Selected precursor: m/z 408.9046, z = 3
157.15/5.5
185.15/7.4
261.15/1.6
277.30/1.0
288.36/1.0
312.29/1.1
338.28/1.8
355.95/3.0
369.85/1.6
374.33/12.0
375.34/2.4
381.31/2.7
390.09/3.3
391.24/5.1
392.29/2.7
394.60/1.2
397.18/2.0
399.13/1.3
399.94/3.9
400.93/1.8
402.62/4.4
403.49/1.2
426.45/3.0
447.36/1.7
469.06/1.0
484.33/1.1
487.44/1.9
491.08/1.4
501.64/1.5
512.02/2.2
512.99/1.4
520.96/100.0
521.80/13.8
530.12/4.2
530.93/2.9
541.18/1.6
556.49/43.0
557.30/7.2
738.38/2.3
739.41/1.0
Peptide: LAFKDYLLNK - 99%
PTMs: none; Formula: C59H93N13O15; Cleavages seen: 4 of 9; Observed mass: 1223.692 Da
Fragment ions:
a2	157.15
b2	185.15
y3	374.33
y3 iso1	375.34
b7²⁺	426.45
y8-H2O²⁺	512.02
y8²⁺	520.96
y9²⁺	556.49
b6	738.38
b6 iso1	739.41

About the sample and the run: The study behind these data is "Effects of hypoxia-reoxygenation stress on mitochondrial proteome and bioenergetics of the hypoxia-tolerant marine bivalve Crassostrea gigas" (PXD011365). Source species: Magallana gigas. Recorded for this sample: material: gill mitochondria; extract: phosphoprotein-enriched mitochondrial proteins. The proteins had been digested by trypsin. The fragment scans are low resolution (about ±0.5 m/z).